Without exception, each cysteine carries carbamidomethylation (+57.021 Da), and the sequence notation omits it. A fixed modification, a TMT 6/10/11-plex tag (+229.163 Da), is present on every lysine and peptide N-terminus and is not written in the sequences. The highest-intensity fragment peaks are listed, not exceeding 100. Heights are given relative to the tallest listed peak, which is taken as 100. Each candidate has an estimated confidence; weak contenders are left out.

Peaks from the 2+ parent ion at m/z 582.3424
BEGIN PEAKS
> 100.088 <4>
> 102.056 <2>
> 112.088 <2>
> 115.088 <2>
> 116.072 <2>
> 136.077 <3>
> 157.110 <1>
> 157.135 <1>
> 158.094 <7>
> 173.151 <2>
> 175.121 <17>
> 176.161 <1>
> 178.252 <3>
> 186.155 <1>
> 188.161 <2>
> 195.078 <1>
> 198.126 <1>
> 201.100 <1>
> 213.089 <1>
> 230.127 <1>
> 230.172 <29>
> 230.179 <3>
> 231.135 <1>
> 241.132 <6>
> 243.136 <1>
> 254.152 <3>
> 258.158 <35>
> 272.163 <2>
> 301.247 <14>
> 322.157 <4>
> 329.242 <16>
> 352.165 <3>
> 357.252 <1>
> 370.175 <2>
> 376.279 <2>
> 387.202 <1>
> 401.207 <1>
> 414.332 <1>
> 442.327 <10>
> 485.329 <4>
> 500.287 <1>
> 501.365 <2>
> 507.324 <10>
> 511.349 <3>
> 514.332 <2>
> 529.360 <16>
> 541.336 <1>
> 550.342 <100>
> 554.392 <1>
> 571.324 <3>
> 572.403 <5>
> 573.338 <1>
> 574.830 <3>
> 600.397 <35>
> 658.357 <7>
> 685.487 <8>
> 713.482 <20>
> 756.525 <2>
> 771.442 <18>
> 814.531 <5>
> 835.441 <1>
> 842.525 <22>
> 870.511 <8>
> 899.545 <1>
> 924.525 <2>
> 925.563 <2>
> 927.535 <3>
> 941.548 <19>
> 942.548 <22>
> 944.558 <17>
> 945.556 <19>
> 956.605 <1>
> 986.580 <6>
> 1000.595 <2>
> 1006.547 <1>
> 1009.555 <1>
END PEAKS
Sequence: VLSAIEM[Oxidation]R (0.99)
Modified residues: oxidation on M7 | Monoisotopic mass: 1162.6583 Da | Precursor mass error: +10.3 ppm | Matched intensity: 70% | Bonds covered: 7 of 7 | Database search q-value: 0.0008 | Taxon: Desulfitobacterium hafniense | Residues the ladder does not order: none
Annotated peaks:
| m/z | ion |
|---|---|
| 102.056 | imm. E |
| 112.088 | imm. R-NH3 |
| 157.110 | y1-H2O |
| 158.094 | y1-NH3 |
| 175.121 | y1 |
| 230.172 | cleaved tag |
| 254.152 | internal LSA-H2O |
| 258.158 | y2-CH4SO |
| 272.163 | internal LSA |
| 301.247 | a1 |
| 322.157 | y2 |
| 329.242 | b1 |
| 387.202 | y3-CH4SO |
| 401.207 | internal SAIE |
| 414.332 | a2 |
| 442.327 | b2 |
| 500.287 | y4-CH4SO |
| 501.365 | a3 |
| 511.349 | b3-H2O |
| 529.360 | b3 |
| 550.342 | prec-CH4SO++ |
| 571.324 | y5-CH4SO |
| 572.403 | a4 |
| 573.338 | prec-H2O++ |
| 600.397 | b4 |
| 658.357 | y6-CH4SO |
| 685.487 | a5 |
| 713.482 | b5 |
| 771.442 | y7-CH4SO |
| 814.531 | a6 |
| 835.441 | y7 |
| 842.525 | b6 |
| 925.563 | b7-CH4SO |

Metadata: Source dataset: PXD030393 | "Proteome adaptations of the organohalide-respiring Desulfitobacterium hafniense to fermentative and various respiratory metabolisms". Sample origin: Desulfitobacterium hafniense DCB-2. Sample details: strain: DCB-2; material: cells; extract: OFF-Gel peptide fraction; fraction: 06. Cleavage enzyme: trypsin. The fragmentation method was HCD, and the measurements were made on Orbitrap Fusion Lumos.